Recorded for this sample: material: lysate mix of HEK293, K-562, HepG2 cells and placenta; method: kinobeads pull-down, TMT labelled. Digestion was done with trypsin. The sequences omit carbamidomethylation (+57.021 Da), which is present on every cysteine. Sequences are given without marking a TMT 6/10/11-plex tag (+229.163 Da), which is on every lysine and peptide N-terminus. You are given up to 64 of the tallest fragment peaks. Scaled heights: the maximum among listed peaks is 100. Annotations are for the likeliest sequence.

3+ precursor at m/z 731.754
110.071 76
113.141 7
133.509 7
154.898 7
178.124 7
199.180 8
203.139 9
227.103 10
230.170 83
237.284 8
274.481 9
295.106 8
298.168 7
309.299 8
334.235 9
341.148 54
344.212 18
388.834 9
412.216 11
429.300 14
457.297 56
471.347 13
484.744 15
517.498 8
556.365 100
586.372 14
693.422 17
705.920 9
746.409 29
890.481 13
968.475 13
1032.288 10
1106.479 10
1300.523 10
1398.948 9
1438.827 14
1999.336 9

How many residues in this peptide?
A total of 15 residues.

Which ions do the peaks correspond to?
m/z 203.14: y2
m/z 344.21: b1
m/z 457.30: b2
m/z 556.37: b3
m/z 693.42: b4
m/z 968.48: b6
m/z 484.74: b6^2+
m/z 1438.83: b8
m/z 429.30: a2
m/z 227.10: internal PE
m/z 471.35: internal LK
m/z 586.37: internal DLK
m/z 746.41: internal CDLK
m/z 110.07: H immonium
m/z 230.17: cleaved tag

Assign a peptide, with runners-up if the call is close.
NIVHCDLKPENVLLA (near certain)

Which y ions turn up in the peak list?
y2.

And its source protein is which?
Serine/threonine-protein kinase D1 (PRKD1, Q15139), residues 701 to 715 (shared; other genes: 2).

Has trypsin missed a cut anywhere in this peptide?
No.

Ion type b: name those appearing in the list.
b1, b2, b3, b4, b6 and b8.